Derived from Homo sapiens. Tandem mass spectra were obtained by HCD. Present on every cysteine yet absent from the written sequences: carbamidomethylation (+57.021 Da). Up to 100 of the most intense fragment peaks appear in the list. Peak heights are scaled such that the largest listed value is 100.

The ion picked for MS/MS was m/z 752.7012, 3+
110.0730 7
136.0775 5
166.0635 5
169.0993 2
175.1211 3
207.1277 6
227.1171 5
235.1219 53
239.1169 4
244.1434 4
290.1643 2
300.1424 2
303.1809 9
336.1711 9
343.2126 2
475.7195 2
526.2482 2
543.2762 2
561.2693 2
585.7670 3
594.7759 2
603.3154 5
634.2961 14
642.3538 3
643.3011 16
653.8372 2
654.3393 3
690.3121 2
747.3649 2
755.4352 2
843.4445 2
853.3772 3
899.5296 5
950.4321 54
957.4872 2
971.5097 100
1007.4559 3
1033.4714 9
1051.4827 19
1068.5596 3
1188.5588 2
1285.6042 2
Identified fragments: b9 (971.5097), y7 (950.4321), internal-PH (235.1219), y8 (1051.4827), y10++ (643.3011), y10-H2O++ (634.2961), y2 (303.1809), y8-H2O (1033.4714), internal-PHT (336.1711), imm(H) (110.0730), internal-PH-CO (207.1277), imm(Y) (136.0775), b2-NH3 (227.1171), b11++ (603.3154), internal-HT (239.1169), b2 (244.1434), y6 (853.3772), b12++ M+1 (654.3393), y1 (175.1211), y9-H2O++ (585.7670), b10 (1068.5596), y4 (561.2693), b5 (543.2762), y5 (690.3121), y9++ (594.7759), b12++ (653.8372), y10 (1285.6042), y8++ (526.2482), b7 (755.4352), internal-PAM (300.1424), internal-PA (169.0993), y7++ (475.7195)
Proposed sequence: SRPAMVLTDPHTPYEEEQR
Probability correct: 0.99
Runners-up: none in contention
Mods: none | Chemical formula: C96H150N28O33S | Theoretical neutral mass: 2255.0641 Da | Error: +7.8 ppm | Share of listed intensity explained: 93% | Cleavages seen: 12 of 18 | Source protein: Interleukin-17 receptor A (IL17RA, Q96F46) | Protein positions: 769-787 | Organism: Homo sapiens | Order not fixed by the main ion series: S1-R2, P3-M5, V6-L7, T8-D9